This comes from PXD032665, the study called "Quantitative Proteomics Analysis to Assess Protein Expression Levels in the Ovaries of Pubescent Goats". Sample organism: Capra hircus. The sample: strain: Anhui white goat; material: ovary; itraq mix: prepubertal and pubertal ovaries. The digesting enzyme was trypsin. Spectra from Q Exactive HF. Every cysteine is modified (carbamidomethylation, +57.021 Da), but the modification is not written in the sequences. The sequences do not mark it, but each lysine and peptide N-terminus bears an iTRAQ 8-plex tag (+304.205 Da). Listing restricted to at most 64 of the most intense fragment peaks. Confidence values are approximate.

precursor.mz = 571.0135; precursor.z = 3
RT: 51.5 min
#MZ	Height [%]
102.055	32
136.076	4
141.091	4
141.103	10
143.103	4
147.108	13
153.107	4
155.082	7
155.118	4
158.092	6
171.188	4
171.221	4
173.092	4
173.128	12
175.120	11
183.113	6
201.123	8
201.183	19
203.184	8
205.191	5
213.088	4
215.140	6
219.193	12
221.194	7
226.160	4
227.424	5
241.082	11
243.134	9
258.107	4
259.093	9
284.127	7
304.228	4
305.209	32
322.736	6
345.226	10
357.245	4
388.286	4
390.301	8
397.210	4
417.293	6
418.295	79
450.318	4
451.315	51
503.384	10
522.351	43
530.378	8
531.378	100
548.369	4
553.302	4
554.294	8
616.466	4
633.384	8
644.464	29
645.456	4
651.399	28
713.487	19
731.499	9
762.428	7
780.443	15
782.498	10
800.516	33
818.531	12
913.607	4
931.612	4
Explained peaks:
m/z 451.315: y1 +K
m/z 226.160: y1++
m/z 522.351: y2 +A
m/z 651.399: y3 +E
m/z 780.443: y4 +E
m/z 418.295: b1 +L
m/z 531.378: b2 +L
m/z 644.464: b3 +L
m/z 731.499: b4 +S
m/z 818.531: b5 +S
m/z 931.612: b6 +L
m/z 633.384: y3-H2O
m/z 762.428: y4-H2O
m/z 713.487: b4-H2O
m/z 800.516: b5-H2O
m/z 913.607: b6-H2O
m/z 390.301: a1
m/z 503.384: a2
m/z 616.466: a3
m/z 173.128: LS-CO internal
m/z 183.113: LS-H2O internal
m/z 201.123: LS internal
m/z 215.140: LE-CO internal
m/z 241.082: EE-H2O internal
m/z 243.134: LE internal
m/z 259.093: EE internal
m/z 102.055: Imm-E
Match: LLLSSLEEAK [90%]
PTMs: only the fixed ones | Calculated mass: 1710.0389 Da | Bond coverage: 9 of 9 | Neutral mass: 1710.019 Da | Residues whose order the peaks leave open: none